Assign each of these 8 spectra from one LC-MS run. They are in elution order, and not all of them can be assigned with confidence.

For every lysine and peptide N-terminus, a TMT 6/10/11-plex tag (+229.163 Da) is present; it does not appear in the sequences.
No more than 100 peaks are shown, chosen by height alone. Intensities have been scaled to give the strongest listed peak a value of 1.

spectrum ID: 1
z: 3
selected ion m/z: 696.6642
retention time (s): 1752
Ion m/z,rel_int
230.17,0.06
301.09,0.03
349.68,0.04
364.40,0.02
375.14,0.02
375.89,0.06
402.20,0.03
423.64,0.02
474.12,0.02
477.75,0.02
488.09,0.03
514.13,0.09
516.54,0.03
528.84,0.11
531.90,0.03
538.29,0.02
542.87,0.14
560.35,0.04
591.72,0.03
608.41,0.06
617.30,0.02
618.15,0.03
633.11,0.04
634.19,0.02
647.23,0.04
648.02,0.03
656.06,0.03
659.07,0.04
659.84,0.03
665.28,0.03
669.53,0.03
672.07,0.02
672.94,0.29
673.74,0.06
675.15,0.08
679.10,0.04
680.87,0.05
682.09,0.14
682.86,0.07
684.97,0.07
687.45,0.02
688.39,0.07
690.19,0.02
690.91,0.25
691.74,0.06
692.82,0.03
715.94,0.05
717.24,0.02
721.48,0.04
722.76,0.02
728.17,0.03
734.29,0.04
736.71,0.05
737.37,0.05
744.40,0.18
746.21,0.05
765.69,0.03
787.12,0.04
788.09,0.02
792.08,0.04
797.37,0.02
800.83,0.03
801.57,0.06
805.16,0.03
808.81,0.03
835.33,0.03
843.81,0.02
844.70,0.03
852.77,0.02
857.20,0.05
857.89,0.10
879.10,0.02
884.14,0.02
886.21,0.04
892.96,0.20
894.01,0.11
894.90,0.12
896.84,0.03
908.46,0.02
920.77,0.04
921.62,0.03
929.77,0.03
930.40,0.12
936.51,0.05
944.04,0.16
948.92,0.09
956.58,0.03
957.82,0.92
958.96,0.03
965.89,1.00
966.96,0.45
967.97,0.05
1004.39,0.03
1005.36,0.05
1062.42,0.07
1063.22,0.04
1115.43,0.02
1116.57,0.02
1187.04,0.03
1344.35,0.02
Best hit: ATASSSAQEMEQQLAER, carrying a sodium ion in place of a proton (+21.982 Da) at an undetermined site - 0.40
Observed mass: 2086.971 Da
Interpreted peaks: {"301.09": "b1", "375.14": "y3", "402.20": "b2", "514.13": "y8 2+", "560.35": "b4", "647.23": "b5", "672.94": "b11 2+", "690.91": "parent-H2O 3+", "721.48": "y12 2+", "734.29": "b6", "744.40": "y6", "857.89": "b14 2+", "892.96": "b15 2+", "948.92": "b16-H2O 2+ or b16-NH3 2+", "957.82": "b16 2+", "1062.42": "b9"}

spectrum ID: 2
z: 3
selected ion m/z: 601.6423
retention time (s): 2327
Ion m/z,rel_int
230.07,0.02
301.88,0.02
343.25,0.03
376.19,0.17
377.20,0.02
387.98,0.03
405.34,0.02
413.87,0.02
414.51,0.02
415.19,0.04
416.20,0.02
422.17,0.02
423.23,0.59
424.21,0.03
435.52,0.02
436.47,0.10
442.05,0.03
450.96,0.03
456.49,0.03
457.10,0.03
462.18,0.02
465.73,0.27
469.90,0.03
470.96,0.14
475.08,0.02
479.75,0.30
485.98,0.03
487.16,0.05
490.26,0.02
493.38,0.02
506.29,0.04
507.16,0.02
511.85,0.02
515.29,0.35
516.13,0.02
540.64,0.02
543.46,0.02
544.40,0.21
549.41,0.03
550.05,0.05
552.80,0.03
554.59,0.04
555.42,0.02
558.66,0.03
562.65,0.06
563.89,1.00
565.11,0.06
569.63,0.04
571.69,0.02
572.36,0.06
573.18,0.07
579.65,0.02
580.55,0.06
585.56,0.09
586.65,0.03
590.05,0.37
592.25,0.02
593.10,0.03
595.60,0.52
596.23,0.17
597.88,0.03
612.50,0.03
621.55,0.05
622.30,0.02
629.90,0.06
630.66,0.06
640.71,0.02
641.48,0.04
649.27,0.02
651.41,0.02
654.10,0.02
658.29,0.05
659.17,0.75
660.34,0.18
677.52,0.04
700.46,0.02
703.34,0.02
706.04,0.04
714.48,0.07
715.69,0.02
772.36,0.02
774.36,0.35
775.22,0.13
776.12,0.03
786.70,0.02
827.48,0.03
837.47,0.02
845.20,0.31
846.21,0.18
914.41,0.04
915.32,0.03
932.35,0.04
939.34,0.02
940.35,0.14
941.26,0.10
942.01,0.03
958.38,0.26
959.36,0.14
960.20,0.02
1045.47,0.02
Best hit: none found
Observed mass: 1801.905 Da

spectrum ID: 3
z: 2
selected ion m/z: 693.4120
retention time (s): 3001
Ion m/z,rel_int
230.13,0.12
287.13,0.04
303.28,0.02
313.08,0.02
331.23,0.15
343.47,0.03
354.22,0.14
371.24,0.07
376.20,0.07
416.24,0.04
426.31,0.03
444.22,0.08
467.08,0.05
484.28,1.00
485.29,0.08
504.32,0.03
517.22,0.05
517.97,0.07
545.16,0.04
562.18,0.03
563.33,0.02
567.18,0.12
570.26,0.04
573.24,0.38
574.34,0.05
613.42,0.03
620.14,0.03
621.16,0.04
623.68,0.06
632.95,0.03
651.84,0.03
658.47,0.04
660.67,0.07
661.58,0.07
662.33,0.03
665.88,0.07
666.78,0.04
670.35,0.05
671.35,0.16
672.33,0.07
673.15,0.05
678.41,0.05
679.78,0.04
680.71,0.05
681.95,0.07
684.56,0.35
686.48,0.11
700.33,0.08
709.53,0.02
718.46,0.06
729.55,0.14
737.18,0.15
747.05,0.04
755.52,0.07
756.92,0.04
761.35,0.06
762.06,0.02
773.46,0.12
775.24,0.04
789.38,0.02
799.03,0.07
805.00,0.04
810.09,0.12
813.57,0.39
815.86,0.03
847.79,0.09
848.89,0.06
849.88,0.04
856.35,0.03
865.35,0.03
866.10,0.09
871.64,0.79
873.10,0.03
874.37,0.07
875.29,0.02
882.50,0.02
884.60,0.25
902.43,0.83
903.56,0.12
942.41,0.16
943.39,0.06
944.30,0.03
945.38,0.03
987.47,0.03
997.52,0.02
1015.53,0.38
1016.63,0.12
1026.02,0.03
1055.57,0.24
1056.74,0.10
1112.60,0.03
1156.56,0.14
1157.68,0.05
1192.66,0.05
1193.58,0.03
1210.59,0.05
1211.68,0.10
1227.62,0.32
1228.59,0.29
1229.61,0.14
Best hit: TIEISELPVR - 0.99
Chemical formula: C59[13C]4H109N14[15N]O19
Precursor mass error: -2.5 ppm
Backbone bonds with an ion: 9 of 9
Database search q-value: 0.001
Protein: DNA topoisomerase 2-alpha (TOP2A, P11388)
Position in protein: 920-929
Observed mass: 1384.809 Da
Residues the ladder does not order: none
Interpreted peaks: {"331.23": "b1", "354.22": "y3-NH3", "371.24": "y3", "416.24": "a2", "426.31": "b2-H2O", "444.22": "b2", "484.28": "y4", "485.29": "y4 M+1", "573.24": "b3", "574.34": "b3 M+1", "613.42": "y5", "658.47": "a4", "684.56": "parent-H2O 2+", "686.48": "b4", "700.33": "y6", "773.46": "b5", "813.57": "y7", "902.43": "b6", "903.56": "b6 M+1", "942.41": "y8", "943.39": "y8 M+1", "997.52": "b7-H2O", "1015.53": "b7", "1016.63": "b7 M+1", "1055.57": "y9", "1056.74": "y9 M+1", "1112.60": "b8", "1211.68": "b9"}

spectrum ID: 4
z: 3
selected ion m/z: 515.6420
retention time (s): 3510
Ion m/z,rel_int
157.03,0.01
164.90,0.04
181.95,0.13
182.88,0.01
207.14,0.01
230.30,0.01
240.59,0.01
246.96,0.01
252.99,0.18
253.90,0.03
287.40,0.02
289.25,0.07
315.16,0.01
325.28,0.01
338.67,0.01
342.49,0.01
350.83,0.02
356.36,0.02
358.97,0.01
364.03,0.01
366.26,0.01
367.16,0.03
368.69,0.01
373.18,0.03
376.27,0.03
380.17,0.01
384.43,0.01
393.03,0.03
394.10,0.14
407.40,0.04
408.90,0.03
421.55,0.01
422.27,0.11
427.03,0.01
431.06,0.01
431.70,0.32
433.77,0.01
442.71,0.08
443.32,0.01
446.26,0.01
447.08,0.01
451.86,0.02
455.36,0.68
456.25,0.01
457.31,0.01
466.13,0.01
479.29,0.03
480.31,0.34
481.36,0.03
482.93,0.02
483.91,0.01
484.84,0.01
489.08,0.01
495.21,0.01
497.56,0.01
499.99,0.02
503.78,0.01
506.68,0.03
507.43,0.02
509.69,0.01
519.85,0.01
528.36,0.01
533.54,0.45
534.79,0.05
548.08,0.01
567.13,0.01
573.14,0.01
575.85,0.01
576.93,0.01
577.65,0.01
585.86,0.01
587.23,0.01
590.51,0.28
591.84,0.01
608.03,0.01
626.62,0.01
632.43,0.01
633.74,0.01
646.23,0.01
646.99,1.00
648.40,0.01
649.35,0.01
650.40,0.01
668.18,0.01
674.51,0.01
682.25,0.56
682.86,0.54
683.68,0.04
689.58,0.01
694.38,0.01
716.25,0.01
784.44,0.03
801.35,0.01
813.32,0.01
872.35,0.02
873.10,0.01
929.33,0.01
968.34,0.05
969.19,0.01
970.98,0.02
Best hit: HLPPAALHLIAY - 0.99
Chemical formula: C72[13C]4H118N17[15N]O16
Precursor mass error: -2.3 ppm
Backbone bonds with an ion: 9 of 11
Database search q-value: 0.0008
Protein: Tyrosine-protein kinase BAZ1B (BAZ1B, Q9UIG0)
Position in protein: 470-481
Observed mass: 1543.904 Da
Residues the ladder does not order: P4-A5, L7-H8
Interpreted peaks: {"181.95": "y1", "252.99": "y2", "289.25": "b3 2+", "367.16": "b1", "373.18": "b5 2+", "394.10": "b9 3+", "408.90": "b6 2+", "431.70": "b10 3+", "455.36": "b11 3+", "479.29": "y4", "480.31": "b2", "481.36": "b2 M+1", "533.54": "y10 2+ or b8 2+", "590.51": "b9 2+", "646.99": "b10 2+", "682.25": "b11 2+", "968.34": "y9", "969.19": "y9 M+1"}

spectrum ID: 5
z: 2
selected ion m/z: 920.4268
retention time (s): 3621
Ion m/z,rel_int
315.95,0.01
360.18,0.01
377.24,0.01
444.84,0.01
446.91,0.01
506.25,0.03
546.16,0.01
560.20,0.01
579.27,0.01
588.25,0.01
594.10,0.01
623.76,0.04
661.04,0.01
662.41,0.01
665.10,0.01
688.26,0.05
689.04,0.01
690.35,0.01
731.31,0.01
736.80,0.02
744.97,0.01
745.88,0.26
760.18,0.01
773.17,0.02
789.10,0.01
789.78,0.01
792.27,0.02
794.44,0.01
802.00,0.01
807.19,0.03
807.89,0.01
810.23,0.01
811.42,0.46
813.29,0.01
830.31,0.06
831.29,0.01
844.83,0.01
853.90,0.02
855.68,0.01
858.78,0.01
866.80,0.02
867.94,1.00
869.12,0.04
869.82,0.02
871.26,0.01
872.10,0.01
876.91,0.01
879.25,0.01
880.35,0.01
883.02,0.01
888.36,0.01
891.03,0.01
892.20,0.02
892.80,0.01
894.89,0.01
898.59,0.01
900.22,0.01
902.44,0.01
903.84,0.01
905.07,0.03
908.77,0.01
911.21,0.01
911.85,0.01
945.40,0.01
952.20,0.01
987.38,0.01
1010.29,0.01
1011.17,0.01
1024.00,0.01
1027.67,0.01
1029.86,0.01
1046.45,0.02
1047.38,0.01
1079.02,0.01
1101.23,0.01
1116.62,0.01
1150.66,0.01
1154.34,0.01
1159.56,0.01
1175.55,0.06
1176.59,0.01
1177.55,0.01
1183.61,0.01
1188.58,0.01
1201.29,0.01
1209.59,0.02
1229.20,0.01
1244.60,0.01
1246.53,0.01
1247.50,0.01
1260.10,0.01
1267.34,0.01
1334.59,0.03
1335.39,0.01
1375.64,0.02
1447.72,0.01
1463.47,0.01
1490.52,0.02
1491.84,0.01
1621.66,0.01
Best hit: FEPQVDTEAEDMIS - 0.90
Chemical formula: C76[13C]4H123N16[15N]O30S
Precursor mass error: -3.1 ppm
Backbone bonds with an ion: 5 of 13
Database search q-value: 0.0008
Protein: Tyrosine-protein kinase BAZ1B (BAZ1B, Q9UIG0)
Position in protein: 827-840
Observed mass: 1838.839 Da
Residues the ladder does not order: F1-E2, P3-V5, D6-E8, A9-E10, M12-S14
Interpreted peaks: {"506.25": "b2", "745.88": "b11 2+", "830.31": "b5", "831.29": "b5 M+1", "1175.55": "b8", "1176.59": "b8 M+1", "1334.59": "y12", "1335.39": "y12 M+1", "1375.64": "b10"}

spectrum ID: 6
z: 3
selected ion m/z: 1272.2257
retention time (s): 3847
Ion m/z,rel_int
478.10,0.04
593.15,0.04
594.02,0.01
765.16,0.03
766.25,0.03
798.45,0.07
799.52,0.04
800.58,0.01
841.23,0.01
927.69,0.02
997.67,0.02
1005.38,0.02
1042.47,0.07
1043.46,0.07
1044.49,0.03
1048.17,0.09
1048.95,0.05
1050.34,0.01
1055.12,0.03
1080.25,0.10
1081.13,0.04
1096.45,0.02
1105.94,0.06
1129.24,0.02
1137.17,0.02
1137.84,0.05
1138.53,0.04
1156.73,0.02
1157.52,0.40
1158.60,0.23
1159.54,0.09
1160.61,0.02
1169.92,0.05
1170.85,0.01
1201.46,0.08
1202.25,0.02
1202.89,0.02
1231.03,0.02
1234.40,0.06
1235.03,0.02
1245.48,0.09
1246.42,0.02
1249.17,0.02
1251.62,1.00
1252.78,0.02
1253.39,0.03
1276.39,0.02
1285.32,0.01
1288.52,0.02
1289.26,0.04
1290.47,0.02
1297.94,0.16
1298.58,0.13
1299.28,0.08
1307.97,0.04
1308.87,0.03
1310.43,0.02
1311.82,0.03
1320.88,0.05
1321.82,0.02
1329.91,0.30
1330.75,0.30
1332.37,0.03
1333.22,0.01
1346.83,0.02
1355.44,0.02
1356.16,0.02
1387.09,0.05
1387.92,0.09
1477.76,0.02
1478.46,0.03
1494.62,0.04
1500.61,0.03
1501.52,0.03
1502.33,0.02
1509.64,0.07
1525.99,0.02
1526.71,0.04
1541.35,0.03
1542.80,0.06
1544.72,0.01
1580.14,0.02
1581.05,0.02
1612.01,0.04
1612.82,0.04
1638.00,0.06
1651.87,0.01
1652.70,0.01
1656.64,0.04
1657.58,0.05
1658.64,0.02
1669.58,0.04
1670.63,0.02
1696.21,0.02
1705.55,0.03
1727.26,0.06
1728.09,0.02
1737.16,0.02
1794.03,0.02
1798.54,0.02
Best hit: LGLGIDEDDPTADDTSAAVTEEM(+15.99)PPLEGDDDTSR plus a sodium ion in place of a proton (+21.982 Da), site not determined - 0.40
Observed mass: 3813.655 Da
Interpreted peaks: {"478.10": "y4", "593.15": "y5", "594.02": "y5 M+1", "765.16": "y7", "798.45": "b6", "799.52": "b6 M+1", "1042.47": "b8", "1043.46": "b19 2+", "1080.25": "y20 2+", "1157.52": "b9", "1158.60": "b9 M+1", "1201.46": "y11", "1298.58": "b23-H2O 2+", "1329.91": "y25 2+", "1356.16": "b24 2+", "1387.09": "y26 2+", "1656.64": "b14"}

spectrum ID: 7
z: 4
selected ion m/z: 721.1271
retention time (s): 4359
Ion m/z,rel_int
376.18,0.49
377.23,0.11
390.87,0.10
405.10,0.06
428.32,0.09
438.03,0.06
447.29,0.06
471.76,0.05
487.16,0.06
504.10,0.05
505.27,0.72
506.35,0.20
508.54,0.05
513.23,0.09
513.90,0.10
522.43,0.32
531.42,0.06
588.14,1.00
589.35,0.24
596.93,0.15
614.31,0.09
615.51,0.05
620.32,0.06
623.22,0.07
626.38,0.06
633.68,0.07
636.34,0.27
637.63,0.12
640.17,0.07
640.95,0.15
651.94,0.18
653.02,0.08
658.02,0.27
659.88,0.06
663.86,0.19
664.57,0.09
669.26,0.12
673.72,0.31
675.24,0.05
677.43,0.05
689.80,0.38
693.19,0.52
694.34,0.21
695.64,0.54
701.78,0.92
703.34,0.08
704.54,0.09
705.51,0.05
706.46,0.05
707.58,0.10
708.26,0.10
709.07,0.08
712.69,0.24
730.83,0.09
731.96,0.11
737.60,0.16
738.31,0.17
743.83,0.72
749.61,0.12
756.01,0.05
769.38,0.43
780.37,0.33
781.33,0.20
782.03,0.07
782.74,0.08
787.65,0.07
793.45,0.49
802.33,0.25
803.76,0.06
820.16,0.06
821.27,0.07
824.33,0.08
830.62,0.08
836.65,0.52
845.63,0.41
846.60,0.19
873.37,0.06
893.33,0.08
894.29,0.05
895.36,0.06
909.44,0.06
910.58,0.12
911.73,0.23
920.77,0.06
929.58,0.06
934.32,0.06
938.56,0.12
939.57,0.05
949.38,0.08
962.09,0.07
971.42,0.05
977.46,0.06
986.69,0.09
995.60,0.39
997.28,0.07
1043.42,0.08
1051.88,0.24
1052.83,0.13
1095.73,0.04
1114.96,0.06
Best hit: TSAVPSTSTMSQEPELLISGMEK - 0.99
Chemical formula: C117[13C]8H211N27[15N]2O43S2
Precursor mass error: -2.5 ppm
Backbone bonds with an ion: 9 of 22
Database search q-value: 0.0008
Protein: Stimulator of interferon genes protein (STING1, Q86WV6)
Position in protein: 348-370
Observed mass: 2880.479 Da
Residues the ladder does not order: T1-M10, E13-L16
Interpreted peaks: {"376.18": "y1", "377.23": "y1 M+1", "390.87": "y5 2+", "505.27": "y2", "506.35": "y2 M+1", "636.34": "y3", "693.19": "y4", "694.34": "y4 M+1", "704.54": "b12 2+", "738.31": "y11 2+", "780.37": "y5", "781.33": "y5 M+1", "802.33": "y12 2+", "845.63": "y13 2+", "938.56": "b16 2+"}

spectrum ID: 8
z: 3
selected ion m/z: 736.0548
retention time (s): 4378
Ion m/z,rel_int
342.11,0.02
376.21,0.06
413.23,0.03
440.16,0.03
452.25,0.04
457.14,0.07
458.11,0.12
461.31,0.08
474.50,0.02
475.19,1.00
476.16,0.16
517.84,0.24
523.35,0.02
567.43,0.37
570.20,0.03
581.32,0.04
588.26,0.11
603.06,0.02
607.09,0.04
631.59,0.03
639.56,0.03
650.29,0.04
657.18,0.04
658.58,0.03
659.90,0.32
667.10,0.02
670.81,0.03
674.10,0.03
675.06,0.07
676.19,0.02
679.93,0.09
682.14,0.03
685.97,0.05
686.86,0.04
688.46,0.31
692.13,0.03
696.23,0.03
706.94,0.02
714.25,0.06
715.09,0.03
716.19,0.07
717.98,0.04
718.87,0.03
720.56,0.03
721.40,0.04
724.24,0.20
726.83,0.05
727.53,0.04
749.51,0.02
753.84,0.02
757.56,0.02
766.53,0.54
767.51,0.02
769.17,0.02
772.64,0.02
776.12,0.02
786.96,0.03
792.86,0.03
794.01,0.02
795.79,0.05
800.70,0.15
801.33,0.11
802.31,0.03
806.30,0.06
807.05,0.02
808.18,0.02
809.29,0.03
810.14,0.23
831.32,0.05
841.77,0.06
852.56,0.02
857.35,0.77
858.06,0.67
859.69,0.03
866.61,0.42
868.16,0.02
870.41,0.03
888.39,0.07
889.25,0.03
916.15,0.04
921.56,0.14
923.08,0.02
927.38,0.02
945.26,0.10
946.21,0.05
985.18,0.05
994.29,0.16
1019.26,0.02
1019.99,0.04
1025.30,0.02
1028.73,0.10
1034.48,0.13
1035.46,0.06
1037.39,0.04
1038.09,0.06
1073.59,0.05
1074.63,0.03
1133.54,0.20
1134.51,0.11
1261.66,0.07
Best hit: DYVNSLLVQGGVGSLPGTSN - 0.99
Chemical formula: C93[13C]4H157N24[15N]O33
Precursor mass error: -2.5 ppm
Backbone bonds with an ion: 11 of 19
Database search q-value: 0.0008
Protein: Lamina-associated polypeptide 2, isoform alpha (TMPO, P42166)
Position in protein: 379-398
Observed mass: 2205.143 Da
Residues the ladder does not order: D1-N4, S5-L6, V12-G13, P16-T18, S19-N20
Interpreted peaks: {"457.14": "y5-H2O", "458.11": "y5-NH3", "461.31": "b6 2+", "475.19": "y5", "476.16": "y5 M+1", "517.84": "b7 2+", "567.43": "b8 2+", "570.20": "y6-H2O", "588.26": "y6", "659.90": "b10 2+", "688.46": "b11 2+", "714.25": "y8-H2O", "715.09": "y8-H2O M+1", "721.40": "b4", "766.53": "b13 2+", "801.33": "b14-H2O 2+ or b14-NH3 2+", "810.14": "b14 2+", "831.32": "y9", "857.35": "b15-H2O 2+", "866.61": "b15 2+", "888.39": "y10", "889.25": "y10 M+1", "921.56": "b6", "945.26": "y11", "946.21": "y11 M+1", "994.29": "b18 2+", "1028.73": "b19-H2O 2+", "1034.48": "b7", "1035.46": "b7 M+1", "1133.54": "b8", "1134.51": "b8 M+1", "1261.66": "b9"}

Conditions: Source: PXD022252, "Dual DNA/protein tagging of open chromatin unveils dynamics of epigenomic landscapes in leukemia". The sample is from Homo sapiens. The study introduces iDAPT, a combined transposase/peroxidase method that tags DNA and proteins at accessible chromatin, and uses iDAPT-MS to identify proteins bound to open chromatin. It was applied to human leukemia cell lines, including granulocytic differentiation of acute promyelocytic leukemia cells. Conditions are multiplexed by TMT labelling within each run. Sample conditions: material: nuclear lysate; extract: streptavidin enrichment of biotin-tagged chromatin proteins. The protease here was trypsin. How were the spectra acquired? On LTQ Orbitrap, using CID. Low-resolution MS/MS; allow 0.5 m/z on fragment masses.